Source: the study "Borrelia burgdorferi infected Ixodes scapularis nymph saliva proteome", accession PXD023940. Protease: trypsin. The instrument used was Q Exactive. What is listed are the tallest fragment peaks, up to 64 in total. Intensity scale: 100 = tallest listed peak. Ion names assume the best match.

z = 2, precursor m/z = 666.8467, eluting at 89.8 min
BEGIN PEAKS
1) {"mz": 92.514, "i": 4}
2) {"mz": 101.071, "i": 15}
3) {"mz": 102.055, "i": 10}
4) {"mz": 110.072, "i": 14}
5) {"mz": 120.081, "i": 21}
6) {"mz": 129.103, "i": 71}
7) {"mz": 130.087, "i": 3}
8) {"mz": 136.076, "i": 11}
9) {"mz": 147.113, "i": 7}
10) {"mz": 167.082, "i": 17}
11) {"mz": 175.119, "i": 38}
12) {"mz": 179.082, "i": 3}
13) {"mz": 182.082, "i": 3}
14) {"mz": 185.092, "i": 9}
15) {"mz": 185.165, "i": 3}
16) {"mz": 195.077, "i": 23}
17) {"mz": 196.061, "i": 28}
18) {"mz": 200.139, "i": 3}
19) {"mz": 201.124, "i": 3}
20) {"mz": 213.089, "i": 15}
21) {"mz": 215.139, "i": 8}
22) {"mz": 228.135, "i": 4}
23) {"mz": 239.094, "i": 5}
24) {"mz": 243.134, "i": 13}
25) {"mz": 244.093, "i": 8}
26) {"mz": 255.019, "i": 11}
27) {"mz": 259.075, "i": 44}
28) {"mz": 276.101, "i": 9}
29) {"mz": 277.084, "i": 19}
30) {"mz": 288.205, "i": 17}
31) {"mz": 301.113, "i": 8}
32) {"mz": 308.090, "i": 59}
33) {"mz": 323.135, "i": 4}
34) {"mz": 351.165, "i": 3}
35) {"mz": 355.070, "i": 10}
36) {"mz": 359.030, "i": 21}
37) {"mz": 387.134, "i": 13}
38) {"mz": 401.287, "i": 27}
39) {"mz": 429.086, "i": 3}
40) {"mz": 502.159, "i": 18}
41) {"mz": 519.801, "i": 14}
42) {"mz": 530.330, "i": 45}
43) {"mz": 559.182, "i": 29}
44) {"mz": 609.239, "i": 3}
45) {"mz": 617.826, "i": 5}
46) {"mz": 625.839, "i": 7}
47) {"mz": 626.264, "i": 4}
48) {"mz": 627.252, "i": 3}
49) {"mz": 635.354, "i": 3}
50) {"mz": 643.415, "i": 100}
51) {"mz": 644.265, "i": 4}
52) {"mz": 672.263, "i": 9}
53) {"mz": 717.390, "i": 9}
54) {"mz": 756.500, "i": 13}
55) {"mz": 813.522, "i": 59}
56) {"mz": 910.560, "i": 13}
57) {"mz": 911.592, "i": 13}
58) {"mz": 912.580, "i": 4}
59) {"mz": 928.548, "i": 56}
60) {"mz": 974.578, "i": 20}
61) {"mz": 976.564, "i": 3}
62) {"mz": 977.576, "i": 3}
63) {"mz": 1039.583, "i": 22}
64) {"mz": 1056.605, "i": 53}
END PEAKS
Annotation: 175.119 y1 +R; 288.205 y2 +I; 401.287 y3 +L; 530.330 y4 +E; 643.415 y5 +L; 756.500 y6 +I; 813.522 y7 +G; 928.548 y8 +D; 1056.605 y9 +Q; 277.084 b2 +EM[Oxidation]; 1039.583 y9-NH3; 519.801 y9-H2O^2; 213.089 b2-CH4SO; 259.075 b2-H2O; 387.134 b3-H2O; 502.159 b4-H2O; 559.182 b5-H2O; 672.263 b6-H2O; 102.055 a1; 215.139 internal LE-CO; 243.134 internal LE; 244.093 internal QD; 276.101 internal M[Oxidation]Q; 301.113 internal QDG; 101.071 Imm-Q
Best hit: EM[Oxidation]QDGILELIR
How sure: 99%
Elemental formula: C56H97N15O20S; Precursor mass error: +2.5 ppm; Explained intensity: 60%; Backbone bonds with an ion: 9 of 10; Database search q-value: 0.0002; Protein: Arginine kinase (A0A4D5RY41); Protein positions: 341-351; Taxon: Ixodes scapularis; Measured neutral mass: 1331.679 Da